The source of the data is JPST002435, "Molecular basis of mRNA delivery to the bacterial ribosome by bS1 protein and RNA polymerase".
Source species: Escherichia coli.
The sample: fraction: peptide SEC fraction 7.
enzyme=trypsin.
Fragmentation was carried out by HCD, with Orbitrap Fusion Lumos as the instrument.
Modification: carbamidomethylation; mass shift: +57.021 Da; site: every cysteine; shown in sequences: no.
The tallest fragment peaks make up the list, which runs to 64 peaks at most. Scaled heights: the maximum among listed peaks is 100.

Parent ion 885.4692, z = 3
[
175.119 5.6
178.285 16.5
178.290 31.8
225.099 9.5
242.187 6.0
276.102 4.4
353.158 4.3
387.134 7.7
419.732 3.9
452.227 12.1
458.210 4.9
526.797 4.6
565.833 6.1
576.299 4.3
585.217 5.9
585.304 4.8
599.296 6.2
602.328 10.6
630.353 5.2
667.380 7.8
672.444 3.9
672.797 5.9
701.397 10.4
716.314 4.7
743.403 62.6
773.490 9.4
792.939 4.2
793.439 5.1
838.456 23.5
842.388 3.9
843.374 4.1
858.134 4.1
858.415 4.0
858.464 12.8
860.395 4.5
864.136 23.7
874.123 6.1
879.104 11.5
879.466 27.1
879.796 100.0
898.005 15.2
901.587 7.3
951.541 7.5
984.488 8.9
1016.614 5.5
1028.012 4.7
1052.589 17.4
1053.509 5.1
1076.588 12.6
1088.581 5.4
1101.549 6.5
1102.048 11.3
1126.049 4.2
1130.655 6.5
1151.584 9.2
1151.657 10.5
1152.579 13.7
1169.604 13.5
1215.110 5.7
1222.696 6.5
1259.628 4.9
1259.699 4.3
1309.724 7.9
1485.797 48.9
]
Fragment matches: y1 +R (175.12) | y6 (672.44) | y7 +T (773.49) | y8 +K (901.59) | y9 +D (1016.61) | y10 +N (1130.66) | y10²⁺ (565.83) | y11 +E (1259.70) | y11²⁺ (630.35) | y13 +PE (1485.80) | y13²⁺ (743.40) | y14²⁺ +V (792.94) | y16²⁺ +PL (898.01) | y20²⁺ (1076.59) | b2 +QM(ox) (276.10) | b8 (860.40) | b11 +PLV (1169.60) | b11²⁺ (585.30) | b3-NH3 (387.13) | b8-H2O (842.39) | b8-NH3 (843.37) | b10-NH3 (1053.51) | b11-H2O (1151.58) | b11-NH3 (1152.58) | b11-H2O²⁺ (576.30) | parent-CH4SO³⁺ (864.14) | parent-H2O³⁺ (879.47) | parent-NH3³⁺ (879.80) | PEEND internal (585.22) | y14²⁺ isotope (793.44)
Best hit: QM(ox)QVGGKDPLVPEENDKTTVIALR (confidence 0.99)
Molecular formula: C113H192N32O39S
Theoretical neutral mass: 2653.3745 Da
Error: +4.2 ppm
Bonds covered: 12 of 23
Protein's organism: Escherichia coli
Neutral mass: 2653.386 Da
Probably co-isolated: HSQVFSTAEDNQSAVTIHVLQGER, charge 3, m/z 885.11; its peaks: b2 (225.10) | b3 (353.16) | b4 (452.23) | b5 (599.30) | y5 (602.33) | y6 (701.40) | y7 (838.46) | b8 (858.42) | y8 (951.54) | y9 (1052.59) | y10 (1151.66) | y11 (1222.70) | y12 (1309.72)